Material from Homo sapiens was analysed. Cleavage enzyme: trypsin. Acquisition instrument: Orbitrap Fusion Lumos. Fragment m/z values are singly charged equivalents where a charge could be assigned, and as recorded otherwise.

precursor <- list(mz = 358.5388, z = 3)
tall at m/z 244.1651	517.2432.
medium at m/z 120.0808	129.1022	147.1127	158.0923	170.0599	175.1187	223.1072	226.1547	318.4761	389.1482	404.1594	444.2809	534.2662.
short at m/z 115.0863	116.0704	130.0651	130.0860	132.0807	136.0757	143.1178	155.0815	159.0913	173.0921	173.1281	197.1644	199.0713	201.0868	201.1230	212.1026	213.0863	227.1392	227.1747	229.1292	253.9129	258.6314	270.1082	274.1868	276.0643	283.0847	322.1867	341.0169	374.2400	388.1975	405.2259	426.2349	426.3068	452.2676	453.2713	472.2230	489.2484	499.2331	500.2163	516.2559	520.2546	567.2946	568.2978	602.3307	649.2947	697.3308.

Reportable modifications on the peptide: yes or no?
Yes. Modification entry: carbamidomethylation on C2.

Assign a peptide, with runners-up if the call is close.
KC(cam)DLISIPK
ID confidence: high, 99%

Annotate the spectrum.
y1-H2O = 129.1022, y1-NH3 = 130.0860, y1 = 147.1127, y2-H2O = 226.1547, y2-NH3 = 227.1392, y2 = 244.1651, internal C(cam)DL = 389.1482, b3 = 404.1594, y4 = 444.2809, a4 = 489.2484, b4-H2O = 499.2331, b4-NH3 = 500.2163, b4 = 517.2432